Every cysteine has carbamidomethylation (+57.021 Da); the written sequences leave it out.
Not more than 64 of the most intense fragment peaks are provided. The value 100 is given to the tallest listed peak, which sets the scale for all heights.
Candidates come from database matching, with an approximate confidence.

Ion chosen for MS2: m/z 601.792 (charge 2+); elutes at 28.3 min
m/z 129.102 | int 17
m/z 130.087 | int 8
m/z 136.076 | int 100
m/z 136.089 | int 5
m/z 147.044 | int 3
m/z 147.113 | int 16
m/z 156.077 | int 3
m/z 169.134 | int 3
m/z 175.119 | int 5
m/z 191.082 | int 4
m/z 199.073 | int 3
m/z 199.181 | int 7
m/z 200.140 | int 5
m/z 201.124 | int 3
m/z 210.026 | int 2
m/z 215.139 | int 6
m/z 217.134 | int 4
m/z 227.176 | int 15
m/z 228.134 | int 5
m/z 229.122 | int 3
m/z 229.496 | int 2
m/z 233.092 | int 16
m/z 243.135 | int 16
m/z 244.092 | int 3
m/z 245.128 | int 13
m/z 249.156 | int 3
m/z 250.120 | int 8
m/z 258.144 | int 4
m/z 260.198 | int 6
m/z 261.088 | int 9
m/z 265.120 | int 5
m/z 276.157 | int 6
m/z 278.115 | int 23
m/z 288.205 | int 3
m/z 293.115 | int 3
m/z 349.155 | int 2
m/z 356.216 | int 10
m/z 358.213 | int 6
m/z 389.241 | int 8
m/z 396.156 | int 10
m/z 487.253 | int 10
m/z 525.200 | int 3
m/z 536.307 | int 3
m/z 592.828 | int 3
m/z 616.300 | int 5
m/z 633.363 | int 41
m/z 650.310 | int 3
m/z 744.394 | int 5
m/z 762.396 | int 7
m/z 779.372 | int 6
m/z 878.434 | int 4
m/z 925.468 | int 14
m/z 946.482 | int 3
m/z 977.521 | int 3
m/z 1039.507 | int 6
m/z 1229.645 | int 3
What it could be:
* YNYEPFLEK - 99%
Modifications: none
Bonds covered: 8 of 8
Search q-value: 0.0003
Neutral mass: 1201.569 Da
Residues the ladder does not order: none
Peaks accounted for: 129.10 (y1-H2O); 130.09 (y1-NH3); 136.08 (imm. Y); 147.11 (y1); 215.14 (LE-CO internal); 217.13 (PF-CO internal); 243.14 (LE internal); 245.13 (PF internal); 250.12 (a2); 258.14 (y2-H2O); 261.09 (b2-NH3); 265.12 (YE-CO internal); 276.16 (y2); 278.12 (b2); 293.12 (YE internal); 358.21 (PFL internal); 389.24 (y3); 487.25 (EPFL internal); 536.31 (y4); 633.36 (y5); 744.39 (y6-H2O); 762.40 (y6); 925.47 (y7); 1039.51 (y8)

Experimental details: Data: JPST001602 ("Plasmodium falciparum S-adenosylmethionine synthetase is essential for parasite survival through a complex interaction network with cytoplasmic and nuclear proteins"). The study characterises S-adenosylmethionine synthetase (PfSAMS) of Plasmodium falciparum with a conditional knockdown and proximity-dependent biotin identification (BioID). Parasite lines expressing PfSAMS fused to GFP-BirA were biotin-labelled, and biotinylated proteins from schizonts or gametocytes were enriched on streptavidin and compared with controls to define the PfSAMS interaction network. Sample details: organism: Plasmodium falciparum; strain: NF54; extract: streptavidin pull-down of biotinylated proteins; method: nanoLC-MS/MS Orbitrap Exploris 480 DDA positive mode. The protein sample was treated with trypsin for digestion. Fragmentation was carried out by HCD.